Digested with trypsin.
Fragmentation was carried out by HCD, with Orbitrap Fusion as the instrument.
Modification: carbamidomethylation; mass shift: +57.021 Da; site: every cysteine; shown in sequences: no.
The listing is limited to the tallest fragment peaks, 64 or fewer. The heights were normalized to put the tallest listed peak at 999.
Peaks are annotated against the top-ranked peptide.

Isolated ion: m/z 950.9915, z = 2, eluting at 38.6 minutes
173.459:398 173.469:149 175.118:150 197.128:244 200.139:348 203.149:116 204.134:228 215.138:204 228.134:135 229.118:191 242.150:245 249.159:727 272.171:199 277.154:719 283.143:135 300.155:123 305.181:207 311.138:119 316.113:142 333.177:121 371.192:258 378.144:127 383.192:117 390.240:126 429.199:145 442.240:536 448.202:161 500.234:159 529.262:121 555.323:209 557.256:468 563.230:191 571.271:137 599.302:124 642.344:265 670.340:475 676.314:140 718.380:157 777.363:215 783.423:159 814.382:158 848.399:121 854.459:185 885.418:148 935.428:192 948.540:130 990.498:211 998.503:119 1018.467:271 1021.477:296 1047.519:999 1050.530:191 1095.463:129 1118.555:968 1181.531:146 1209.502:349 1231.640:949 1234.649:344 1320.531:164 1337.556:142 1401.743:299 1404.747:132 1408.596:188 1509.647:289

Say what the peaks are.
y3 305.181
y4 442.240
y5 555.323
y6 718.380
y10 990.498
y11 1047.519
y12 1118.555
y13 1231.640
y15 1401.743
b3 242.150
b4 371.192
b5 500.234
b6 557.256
b7 670.340
b8 783.423
b9 854.459
a6 529.262
a7 642.344
AVE internal 300.155
EEG internal 316.113
AVEE internal 429.199

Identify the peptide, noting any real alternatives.
  AAVEEGIIAGGGSAYIHASK [0.99]

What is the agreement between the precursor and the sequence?
Calculated m/z: 950.9918; error: -0.3 ppm.

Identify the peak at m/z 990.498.
The peak at m/z 990.498 is assigned to y10, which represents the last 10 residues (GGSAYIHASK), charge 1+.

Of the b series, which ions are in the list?
b3, b4, b5, b6, b7, b8 and b9.

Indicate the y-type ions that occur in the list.
y3, y4, y5, y6, y10, y11, y12, y13 and y15.